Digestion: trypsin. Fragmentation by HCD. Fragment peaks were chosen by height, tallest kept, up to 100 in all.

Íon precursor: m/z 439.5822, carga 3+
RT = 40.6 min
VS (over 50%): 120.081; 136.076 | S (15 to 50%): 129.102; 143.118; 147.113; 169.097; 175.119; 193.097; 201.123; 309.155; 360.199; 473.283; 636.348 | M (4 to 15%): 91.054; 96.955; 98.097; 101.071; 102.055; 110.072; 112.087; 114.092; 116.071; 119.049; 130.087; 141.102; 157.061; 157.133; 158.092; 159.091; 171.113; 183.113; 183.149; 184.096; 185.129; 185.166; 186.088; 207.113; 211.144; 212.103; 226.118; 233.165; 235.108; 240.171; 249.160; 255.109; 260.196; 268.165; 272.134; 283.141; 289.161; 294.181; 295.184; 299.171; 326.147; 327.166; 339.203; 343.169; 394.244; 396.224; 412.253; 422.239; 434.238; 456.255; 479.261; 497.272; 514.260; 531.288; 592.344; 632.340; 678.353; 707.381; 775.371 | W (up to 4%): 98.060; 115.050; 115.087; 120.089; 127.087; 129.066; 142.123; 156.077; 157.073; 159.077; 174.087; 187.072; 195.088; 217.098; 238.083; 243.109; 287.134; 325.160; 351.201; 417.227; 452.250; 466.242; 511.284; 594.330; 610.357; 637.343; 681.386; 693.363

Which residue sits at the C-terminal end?
Arginine [R].

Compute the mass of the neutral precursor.
1315.725 Da; that is (m/z − 1.00728) times 3.

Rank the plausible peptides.
(+57.02)-LPAGTIAYLANR
ID confidence: 90%

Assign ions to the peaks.
112.087: immonium R-NH3 | 136.076: immonium Y | 143.118: a1 | 158.092: y1-NH3 | 171.113: b1 | 175.119: y1 | 226.118: internal PAG | 240.171: a2 | 268.165: b2 | 272.134: y2-NH3 | 289.161: y2 | 299.171: internal LAN | 327.166: internal PAGT | 339.203: b3 | 343.169: y3-NH3 | 360.199: y3 | 396.224: b4 | 456.255: y4-NH3 | 473.283: y4 | 479.261: b5-H2O | 497.272: b5 | 511.284: internal PAGTIA | 592.344: b6-H2O | 610.357: b6 | 636.348: y5 | 707.381: y6

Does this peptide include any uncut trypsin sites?
Zero.

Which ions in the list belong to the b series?
b1, b2, b3, b4, b5 and b6.

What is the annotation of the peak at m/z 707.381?
m/z 707.381 corresponds to y6, i.e. the last 6 residues (AYLANR), charge 1+.